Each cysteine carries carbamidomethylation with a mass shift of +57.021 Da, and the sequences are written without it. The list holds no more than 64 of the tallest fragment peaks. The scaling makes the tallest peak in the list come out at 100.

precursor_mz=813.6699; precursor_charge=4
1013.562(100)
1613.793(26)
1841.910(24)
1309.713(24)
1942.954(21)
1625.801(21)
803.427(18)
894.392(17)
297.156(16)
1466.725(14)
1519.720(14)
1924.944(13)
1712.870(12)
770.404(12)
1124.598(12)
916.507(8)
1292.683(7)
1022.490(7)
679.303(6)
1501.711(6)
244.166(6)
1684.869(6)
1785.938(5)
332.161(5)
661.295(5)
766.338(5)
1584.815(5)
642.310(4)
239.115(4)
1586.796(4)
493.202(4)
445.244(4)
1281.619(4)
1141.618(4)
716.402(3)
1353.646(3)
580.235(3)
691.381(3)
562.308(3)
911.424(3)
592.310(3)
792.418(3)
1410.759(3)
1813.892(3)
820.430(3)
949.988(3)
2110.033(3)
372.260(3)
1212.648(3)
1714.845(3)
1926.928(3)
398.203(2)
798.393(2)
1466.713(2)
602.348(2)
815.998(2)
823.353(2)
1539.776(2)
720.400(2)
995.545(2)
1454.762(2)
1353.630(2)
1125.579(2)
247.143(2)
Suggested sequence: [Acetyl]-SEPHSVSGAKPAYIFVETPAQPLSNTEKPK
Confidence: 99%
PTMs: acetylation on the N-terminus
Calculated mass: 3250.6510 Da
Precursor mass error: -0.2 ppm
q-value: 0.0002
Protein match: sphingolipid C(9)-methyltransferase (SMACR_02133, A0A8S8ZW78)
Organism: Sordaria macrospora
Observed mass: 3250.650 Da
Order taken from the database: S1-H4, P11-Y13, T26-E27, P29-K30
Explained peaks:
  244.166 y2
  247.143 int FV
  297.156 int PAQ
  332.161 int PAY
  372.260 y3
  398.203 int TPAQ
  445.244 int PAYI
  493.202 b4
  562.308 y10-18^2+
  580.235 b5
  592.310 int PAYIF
  602.348 y5
  642.310 int PLSNTE
  661.295 b6-18
  679.303 b6
  691.381 int PAYIFV
  716.402 y6
  766.338 b7
  770.404 y14^2+
  798.393 b15-18^2+
  803.427 y7
  823.353 b8
  894.392 b9
  916.507 y8
  995.545 y9-18
  1013.562 y9
  1022.490 b10
  1124.598 y10-17
  1141.618 y10
  1212.648 y11
  1292.683 y12-17
  1309.713 y12
  1353.646 b13
  1410.759 y13
  1466.725 b14
  1613.793 b15
  1684.869 a16
  1712.870 b16
  1785.938 y16
  1841.910 b17
  1924.944 b18-18
  1942.954 b18

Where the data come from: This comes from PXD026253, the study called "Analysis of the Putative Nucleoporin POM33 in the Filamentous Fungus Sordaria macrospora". The sample was obtained from Sordaria macrospora. Sample details: material: mycelium; medium: biomalt maize medium (BMM), liquid; time: 3 days growth; extract: anti-TagRFP-T pulldown, in-gel tryptic digest. Proteolysis was carried out with trypsin. Measured on Q Exactive HF. Fragments with a clear isotope pattern were recalculated as singly charged ions.